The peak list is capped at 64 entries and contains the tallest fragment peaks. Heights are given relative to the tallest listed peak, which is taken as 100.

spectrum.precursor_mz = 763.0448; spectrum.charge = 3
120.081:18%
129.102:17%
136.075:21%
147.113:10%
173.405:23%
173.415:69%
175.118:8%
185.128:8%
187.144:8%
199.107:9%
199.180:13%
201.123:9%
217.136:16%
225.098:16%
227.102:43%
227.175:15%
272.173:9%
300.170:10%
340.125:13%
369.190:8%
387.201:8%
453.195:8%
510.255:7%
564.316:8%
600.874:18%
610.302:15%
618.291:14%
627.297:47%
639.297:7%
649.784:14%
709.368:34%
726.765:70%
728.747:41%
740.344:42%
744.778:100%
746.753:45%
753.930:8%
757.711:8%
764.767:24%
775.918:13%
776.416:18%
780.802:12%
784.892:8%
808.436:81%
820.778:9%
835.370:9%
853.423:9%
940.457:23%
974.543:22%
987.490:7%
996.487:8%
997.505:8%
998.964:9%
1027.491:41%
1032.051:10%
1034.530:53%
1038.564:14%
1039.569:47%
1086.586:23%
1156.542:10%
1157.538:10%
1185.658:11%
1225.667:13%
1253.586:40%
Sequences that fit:
#1 MIIDHVVPEPESSLTEAYEK, firm, 99%
Theoretical neutral mass: 2286.1090 Da | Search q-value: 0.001 | Protein's organism: Homo sapiens | Observed mass: 2286.113 Da
Identified fragments: y1-18 (129.102); immonium Y (136.075); y1 (147.113); a2 (217.136); int. PEPE (453.195); y4 (510.255); b5 (610.302); y11-18^2 (618.291); y11^2 (627.297); y5 (639.297); b6 (709.368); y6 (740.344); b7 (808.436); y7 (853.423); y8 (940.457); y9 (1027.491); b9 (1034.530); y10 (1156.542); y10 iso1 (1157.538); y11 (1253.586)

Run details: Species sampled: Homo sapiens. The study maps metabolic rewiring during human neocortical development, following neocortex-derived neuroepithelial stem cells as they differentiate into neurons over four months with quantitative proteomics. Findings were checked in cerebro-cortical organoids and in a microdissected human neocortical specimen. Protease for the digest: trypsin. Instrument = Orbitrap Fusion; fragmentation = HCD.